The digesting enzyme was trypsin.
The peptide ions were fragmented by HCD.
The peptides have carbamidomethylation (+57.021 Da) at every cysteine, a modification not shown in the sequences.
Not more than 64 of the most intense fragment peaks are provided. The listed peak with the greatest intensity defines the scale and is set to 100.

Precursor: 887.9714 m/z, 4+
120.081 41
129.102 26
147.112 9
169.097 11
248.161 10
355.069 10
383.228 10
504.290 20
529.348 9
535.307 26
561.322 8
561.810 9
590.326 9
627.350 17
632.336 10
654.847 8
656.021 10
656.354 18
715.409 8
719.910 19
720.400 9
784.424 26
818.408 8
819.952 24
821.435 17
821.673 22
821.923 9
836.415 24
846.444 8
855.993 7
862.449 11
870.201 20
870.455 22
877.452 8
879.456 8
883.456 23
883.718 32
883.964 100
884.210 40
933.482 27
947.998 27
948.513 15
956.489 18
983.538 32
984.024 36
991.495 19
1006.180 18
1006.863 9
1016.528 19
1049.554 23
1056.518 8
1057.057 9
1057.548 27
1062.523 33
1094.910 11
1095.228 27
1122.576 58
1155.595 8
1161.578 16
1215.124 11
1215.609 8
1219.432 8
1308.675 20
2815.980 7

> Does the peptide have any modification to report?
Negative.

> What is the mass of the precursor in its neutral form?
In daltons, 3547.856, from (m/z − 1.00728) × 4.

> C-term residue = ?
K = lysine.

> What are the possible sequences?
APVHVKRWFGFLEAQQAFQSVGTKWDVSTTK (prob. 0.99)

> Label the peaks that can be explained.
883.964 b15++, 1122.576 y10, 120.081 immonium F, 883.718 precursor-NH3++++, 983.538 b17++, 947.998 b16++, 129.102 y1-H2O, 784.424 b13++, 535.307 y5, 836.415 y7, 819.952 b14++, 883.456 precursor-H2O++++, 870.455 y30++++ 13C, 870.201 y30++++, 1308.675 y12, 504.290 b5, 991.495 y18++, 719.910 b12++, 656.354 b17+++ 13C, 862.449 b23+++, 169.097 b2, 632.336 b16+++, 656.021 b17+++, 248.161 y2, 1057.057 b18++, 147.112 y1, 561.322 b9++, 1155.595 b20-H2O++, 818.408 y7-H2O, 654.847 y12++